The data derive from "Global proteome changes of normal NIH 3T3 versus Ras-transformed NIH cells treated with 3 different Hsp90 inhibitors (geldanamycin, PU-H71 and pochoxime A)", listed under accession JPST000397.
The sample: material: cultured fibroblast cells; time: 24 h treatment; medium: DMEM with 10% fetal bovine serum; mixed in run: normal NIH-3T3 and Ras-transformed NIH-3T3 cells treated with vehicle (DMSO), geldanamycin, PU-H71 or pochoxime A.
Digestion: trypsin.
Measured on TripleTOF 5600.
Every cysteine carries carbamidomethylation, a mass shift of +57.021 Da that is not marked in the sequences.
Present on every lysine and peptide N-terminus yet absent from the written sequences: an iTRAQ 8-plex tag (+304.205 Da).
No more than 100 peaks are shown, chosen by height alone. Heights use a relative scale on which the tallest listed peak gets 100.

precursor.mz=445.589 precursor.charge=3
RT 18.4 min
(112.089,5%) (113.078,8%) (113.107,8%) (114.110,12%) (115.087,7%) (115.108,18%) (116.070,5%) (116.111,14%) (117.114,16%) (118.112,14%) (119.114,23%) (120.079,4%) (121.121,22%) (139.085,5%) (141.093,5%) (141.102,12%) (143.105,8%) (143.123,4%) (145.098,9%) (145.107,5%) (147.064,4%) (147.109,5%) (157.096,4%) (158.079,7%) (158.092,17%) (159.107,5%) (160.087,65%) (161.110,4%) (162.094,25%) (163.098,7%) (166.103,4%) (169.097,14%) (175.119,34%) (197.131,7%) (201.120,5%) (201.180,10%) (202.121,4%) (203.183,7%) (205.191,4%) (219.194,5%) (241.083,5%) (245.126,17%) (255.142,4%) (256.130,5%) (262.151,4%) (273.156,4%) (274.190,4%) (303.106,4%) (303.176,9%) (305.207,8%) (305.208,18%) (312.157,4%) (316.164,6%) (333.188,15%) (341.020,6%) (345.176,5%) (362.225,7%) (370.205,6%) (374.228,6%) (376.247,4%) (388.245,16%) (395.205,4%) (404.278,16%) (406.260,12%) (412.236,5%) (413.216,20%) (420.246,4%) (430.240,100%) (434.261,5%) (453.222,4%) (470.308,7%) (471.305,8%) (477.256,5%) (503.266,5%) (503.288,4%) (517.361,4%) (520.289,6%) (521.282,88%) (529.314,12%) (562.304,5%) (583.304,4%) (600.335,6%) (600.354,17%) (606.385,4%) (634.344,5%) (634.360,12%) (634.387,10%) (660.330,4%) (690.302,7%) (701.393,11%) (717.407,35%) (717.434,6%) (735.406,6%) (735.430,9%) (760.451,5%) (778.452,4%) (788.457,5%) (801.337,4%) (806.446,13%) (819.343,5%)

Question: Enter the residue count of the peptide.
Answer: It has 10 residues.

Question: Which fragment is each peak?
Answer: 113.11 reporter, 114.11 reporter, 115.11 reporter, 116.11 reporter, 117.11 reporter, 118.11 reporter, 119.11 reporter, 121.12 reporter, 141.10 int(PA-CO), 158.09 y1-NH3, 169.10 int(PA), 175.12 y1, 245.13 y2-NH3, 256.13 int(PAS), 262.15 y2, 316.16 y3-NH3, 333.19 y3, 406.26 b1, 412.24 y4-H2O, 413.22 y4-NH3, 430.24 y4, 521.28 b2, 529.31 y5, 600.35 y6, 606.39 a3, 634.36 b3, 701.39 y7, 717.41 b4-H2O, 735.43 b4, 788.46 b5-H2O, 806.45 b5

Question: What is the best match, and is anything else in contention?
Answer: {"TDLTAVPASR": "99%"}

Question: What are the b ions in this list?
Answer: b1, b2, b3, b4 and b5.

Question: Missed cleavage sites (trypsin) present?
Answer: None present.

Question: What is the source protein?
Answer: Isovaleryl-CoA dehydrogenase, mitochondrial (Ivd, Q9JHI5), residues 212 to 221.